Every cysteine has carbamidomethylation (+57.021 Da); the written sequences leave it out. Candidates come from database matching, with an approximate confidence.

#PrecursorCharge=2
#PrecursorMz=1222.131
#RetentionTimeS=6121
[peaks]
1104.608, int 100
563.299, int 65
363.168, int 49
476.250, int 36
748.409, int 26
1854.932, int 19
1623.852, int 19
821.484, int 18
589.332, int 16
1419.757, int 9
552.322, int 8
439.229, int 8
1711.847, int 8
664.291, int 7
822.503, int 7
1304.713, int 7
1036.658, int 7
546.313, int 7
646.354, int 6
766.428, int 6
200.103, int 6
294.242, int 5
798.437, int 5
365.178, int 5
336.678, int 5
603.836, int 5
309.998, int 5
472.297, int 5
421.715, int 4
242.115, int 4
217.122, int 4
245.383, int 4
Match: (carb)-GVYIIGSSGFDSIPADLGVIYTR, probability 99%
Formula: C111H171N27O35
Calculated mass: 2442.2431 Da
Observed mass: 2442.247 Da
Residues whose order the peaks leave open: G1-V2, G9-F10, S12-I13, P14-D16, L17-V19, Y21-R23
Fragment assignments:
| m/z | ion |
|---|---|
| 1104.608 | y10 |
| 363.168 | b3 |
| 476.250 | b4 |
| 1854.932 | y18 |
| 1623.852 | y15 |
| 821.484 | y7 |
| 589.332 | b5 |
| 1419.757 | y13 |
| 552.322 | y4 |
| 439.229 | y3 |
| 1304.713 | y12 |
| 646.354 | b6 |
| 200.103 | b2 |

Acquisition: The biological source of the sample is Homo sapiens. Sample details: strain: U2OS; extract: His10-SUMO-2 conjugate purification (denaturing). The protease here was trypsin. Fragmentation used: HCD.